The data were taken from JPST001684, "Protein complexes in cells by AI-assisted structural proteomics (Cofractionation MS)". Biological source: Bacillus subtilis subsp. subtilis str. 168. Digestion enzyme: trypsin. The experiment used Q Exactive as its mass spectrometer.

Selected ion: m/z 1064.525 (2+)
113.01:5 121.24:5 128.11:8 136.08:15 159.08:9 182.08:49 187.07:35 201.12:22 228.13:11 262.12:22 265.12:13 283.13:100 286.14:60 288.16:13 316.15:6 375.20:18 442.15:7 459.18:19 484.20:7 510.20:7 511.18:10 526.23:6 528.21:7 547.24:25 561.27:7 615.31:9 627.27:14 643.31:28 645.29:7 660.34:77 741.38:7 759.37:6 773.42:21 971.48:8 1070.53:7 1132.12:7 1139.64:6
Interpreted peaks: y1 +Y (182.08), y2 +T (283.13), b2 +DA (187.07), b3 +V (286.14), b5 +FN (547.24), b6 +I (660.34), b7 +I (773.42), y2-H2O (265.12), b6-NH3 (643.31), b9-H2O (971.48), a2 (159.08), int. IS (201.12), int. NI (228.13), int. FN (262.12), int. SVT (288.16), int. SEV (316.15), int. FNI (375.20), immonium Y (136.08)
Best hit: DAVFNIISEVITGDNASVTY (90%)
Bond coverage: 7 of 19; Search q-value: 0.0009; Protein: Iron-sulfur cluster assembly protein SufD (sufD, O32165); Organism: Bacillus subtilis; Stretches of unproven order: D1-A2, F4-N5, S8-V18